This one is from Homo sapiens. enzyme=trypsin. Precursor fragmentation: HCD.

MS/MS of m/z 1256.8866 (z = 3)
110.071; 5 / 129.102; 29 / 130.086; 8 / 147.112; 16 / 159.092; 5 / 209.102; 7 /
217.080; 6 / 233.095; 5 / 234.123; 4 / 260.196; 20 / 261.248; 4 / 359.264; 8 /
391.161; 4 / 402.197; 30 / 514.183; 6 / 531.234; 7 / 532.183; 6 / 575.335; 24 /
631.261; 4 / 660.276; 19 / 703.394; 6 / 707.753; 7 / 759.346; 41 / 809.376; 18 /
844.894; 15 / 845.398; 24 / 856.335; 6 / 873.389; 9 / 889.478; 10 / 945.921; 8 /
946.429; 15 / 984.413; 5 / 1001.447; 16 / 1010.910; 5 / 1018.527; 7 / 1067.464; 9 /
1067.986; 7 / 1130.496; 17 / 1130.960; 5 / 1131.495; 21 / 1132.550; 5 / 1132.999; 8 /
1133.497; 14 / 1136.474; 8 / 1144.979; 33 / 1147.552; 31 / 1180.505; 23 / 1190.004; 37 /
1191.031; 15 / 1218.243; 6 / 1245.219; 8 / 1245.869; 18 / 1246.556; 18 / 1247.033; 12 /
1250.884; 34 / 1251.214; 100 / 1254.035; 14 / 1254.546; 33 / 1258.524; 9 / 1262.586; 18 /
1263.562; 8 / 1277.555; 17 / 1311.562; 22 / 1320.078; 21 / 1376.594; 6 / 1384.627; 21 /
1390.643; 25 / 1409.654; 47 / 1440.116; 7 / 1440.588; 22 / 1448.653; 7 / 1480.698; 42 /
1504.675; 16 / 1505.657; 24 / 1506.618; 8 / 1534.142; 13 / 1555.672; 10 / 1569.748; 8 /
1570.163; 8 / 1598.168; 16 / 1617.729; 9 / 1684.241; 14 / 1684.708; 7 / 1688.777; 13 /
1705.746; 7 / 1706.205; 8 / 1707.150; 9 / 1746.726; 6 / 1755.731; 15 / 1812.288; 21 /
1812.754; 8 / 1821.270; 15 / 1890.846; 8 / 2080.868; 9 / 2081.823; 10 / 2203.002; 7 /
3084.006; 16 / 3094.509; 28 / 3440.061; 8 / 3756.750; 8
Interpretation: KTGDEEVNQEFINMNESDAHAFDEEWQSEVLK
How sure: 99%
Runners-up: n/a
Molecular formula: C161H238N42O61S; Precursor mass error: -4.1 ppm; Bonds covered: 25 of 31; From protein: Myeloid leukemia factor 1 (MLF1, P58340); Location: 174-205; Species: Homo sapiens; Stretches of unproven order: K1-D4, N15-E16, S17-D18, S28-E29
Identified fragments:
147.112,y1
260.196,y2
359.264,y3
575.335,y5
703.394,y6
889.478,y7
1018.527,y8
1147.552,y9
1262.586,y10
1409.654,y11
1480.698,y12
1617.729,y13
809.376,y13²⁺
1688.777,y14
844.894,y14²⁺
1890.846,y16
945.921,y16²⁺
1067.464,y18²⁺
1132.999,y19²⁺
1190.004,y20²⁺
1246.556,y21²⁺
1320.078,y22²⁺
1448.653,y24²⁺
1505.657,y25²⁺
1684.241,y28²⁺
402.197,b4
531.234,b5
660.276,b6
759.346,b7
873.389,b8
1001.447,b9
1130.496,b10
1277.555,b11
1390.643,b12
1504.675,b13
2080.868,b18
1144.979,b20²⁺
1180.505,b21²⁺
1254.035,b22²⁺
1311.562,b23²⁺
1440.588,b25²⁺
129.102,y1-H2O
130.086,y1-NH3
1440.116,y24-NH3²⁺
1812.288,y31-NH3²⁺
984.413,b9-NH3
1136.474,b20-NH3²⁺
1746.726,b30-NH3²⁺
845.398,a8
1250.884,precursor-H2O³⁺
1251.214,precursor-NH3³⁺
209.102,AH internal
217.080,ES internal
110.071,imm H
159.092,imm W
946.429,y16²⁺ M+1
1131.495,b10 M+1
1133.497,y19²⁺ M+1
1254.546,b22²⁺ M+1